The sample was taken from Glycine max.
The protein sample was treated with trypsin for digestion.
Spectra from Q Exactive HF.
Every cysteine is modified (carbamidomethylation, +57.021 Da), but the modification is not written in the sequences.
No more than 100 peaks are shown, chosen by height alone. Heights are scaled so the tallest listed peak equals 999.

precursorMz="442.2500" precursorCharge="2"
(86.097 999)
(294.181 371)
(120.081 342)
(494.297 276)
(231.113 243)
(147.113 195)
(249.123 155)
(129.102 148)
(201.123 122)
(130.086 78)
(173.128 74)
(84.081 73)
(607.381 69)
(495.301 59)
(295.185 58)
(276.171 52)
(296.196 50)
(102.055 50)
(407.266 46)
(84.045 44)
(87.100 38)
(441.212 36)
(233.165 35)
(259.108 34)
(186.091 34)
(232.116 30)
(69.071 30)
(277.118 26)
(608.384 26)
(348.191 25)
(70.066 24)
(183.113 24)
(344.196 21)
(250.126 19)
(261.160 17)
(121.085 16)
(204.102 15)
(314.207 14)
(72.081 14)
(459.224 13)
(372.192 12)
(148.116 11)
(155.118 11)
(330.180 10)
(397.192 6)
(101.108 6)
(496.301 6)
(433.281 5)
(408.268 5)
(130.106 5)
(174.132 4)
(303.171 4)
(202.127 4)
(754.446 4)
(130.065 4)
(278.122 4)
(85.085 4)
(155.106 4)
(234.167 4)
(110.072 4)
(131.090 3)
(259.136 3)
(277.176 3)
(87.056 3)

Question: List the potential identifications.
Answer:
1) EFISIFK [very strong]

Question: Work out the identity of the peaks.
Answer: 84.05 [immonium E-H2O]; 84.08 [immonium K-NH3]; 85.09 [immonium K-NH3 13C]; 86.10 [immonium L/I]; 87.10 [immonium L/I 13C]; 101.11 [immonium K]; 102.06 [a1]; 120.08 [immonium F]; 121.09 [immonium F 13C]; 129.10 [y1-H2O]; 130.09 [y1-NH3]; 130.11 [y1-H2O 13C]; 131.09 [y1-NH3 13C]; 147.11 [y1]; 148.12 [y1 13C]; 173.13 [internal-IS-CO]; 174.13 [internal-IS-CO 13C]; 183.11 [internal-IS-H2O]; 201.12 [internal-IS]; 202.13 [internal-IS 13C]; 233.17 [internal-FI-CO]; 234.17 [internal-FI-CO 13C]; 249.12 [a2]; 250.13 [a2 13C]; 259.11 [b2-H2O]; 261.16 [internal-FI]; 276.17 [y2-H2O]; 277.12 [b2]; 277.18 [y2-H2O 13C]; 278.12 [b2 13C]; 294.18 [y2]; 295.19 [y2 13C]; 296.20 [internal-ISI-H2O]; 314.21 [internal-ISI]; 330.18 [internal-FIS-H2O]; 348.19 [internal-FIS]; 372.19 [b3-H2O]; 407.27 [y3]; 408.27 [y3 13C]; 459.22 [b4-H2O]; 494.30 [y4]; 495.30 [y4 13C]; 496.30 [y4 13C2]; 607.38 [y5]; 608.38 [y5 13C]; 754.45 [y6]

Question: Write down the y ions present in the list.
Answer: y1, y2, y3, y4, y5 and y6.

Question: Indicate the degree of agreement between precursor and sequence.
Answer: Referenced to the computed m/z of 442.2498, the error is +0.4 ppm.

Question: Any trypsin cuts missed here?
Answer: None.

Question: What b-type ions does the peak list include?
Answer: b2.